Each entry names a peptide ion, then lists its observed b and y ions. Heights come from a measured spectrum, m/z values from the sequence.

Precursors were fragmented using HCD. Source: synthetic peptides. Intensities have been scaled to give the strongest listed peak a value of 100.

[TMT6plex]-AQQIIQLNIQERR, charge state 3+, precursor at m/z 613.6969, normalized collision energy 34
166.114;100 = y2²⁺
175.119;50 = y1
429.266;33 = b2
557.324;100 = b3
670.409;83 = b4
783.493;33 = b5
832.986;33 = b12²⁺
911.551;33 = b6

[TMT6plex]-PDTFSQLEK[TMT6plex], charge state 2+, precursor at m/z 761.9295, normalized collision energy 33
327.223;1 = b1
376.276;60 = y1
442.250;100 = b2
505.318;22 = y2
543.298;18 = b3
618.402;17 = y3
690.366;15 = b4
746.461;11 = y4
777.398;9 = b5
833.493;19 = y5
905.457;13 = b6
980.561;8 = y6
1018.541;10 = b7
1081.609;25 = y7
1147.583;12 = b8
1196.636;4 = y8

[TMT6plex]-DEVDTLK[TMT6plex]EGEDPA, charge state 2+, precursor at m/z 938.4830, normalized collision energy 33
187.108;5 = y2
345.197;16 = b1
474.240;13 = b2
573.308;6 = b3
630.366;8 = b7²⁺
688.335;20 = b4
694.887;11 = b8²⁺
723.398;4 = b9²⁺
787.919;13 = b10²⁺
789.383;6 = b5
845.433;100 = b11²⁺
893.959;1 = b12²⁺
902.467;6 = b6
974.499;2 = y7
1188.631;3 = y9
1303.658;2 = y10
1531.769;2 = y12

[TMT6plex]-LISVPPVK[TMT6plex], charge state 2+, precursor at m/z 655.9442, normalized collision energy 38
335.228;3 = y4²⁺
343.254;31 = b1
376.276;19 = y1
456.338;18 = b2
475.344;3 = y2
543.370;44 = b3
572.397;21 = y3
642.439;27 = b4
669.450;100 = y4
768.518;4 = y5
855.550;5 = y6
968.634;4 = y7

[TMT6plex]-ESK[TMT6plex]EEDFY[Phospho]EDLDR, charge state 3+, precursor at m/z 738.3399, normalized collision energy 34
175.119;81 = y1
290.146;9 = y2
359.213;12 = b1
402.255;8 = b3²⁺
403.230;65 = y3
446.245;3 = b2
466.776;17 = b4²⁺
518.257;9 = y4
531.298;18 = b5²⁺
588.811;100 = b6²⁺
647.299;2 = y5
662.345;22 = b7²⁺
783.860;9 = b8²⁺
848.381;10 = b9²⁺
890.329;3 = y6
905.895;53 = b10²⁺
927.903;5 = y12²⁺
962.437;5 = b11²⁺
1019.950;26 = b12²⁺
1037.398;13 = y7
1152.425;3 = y8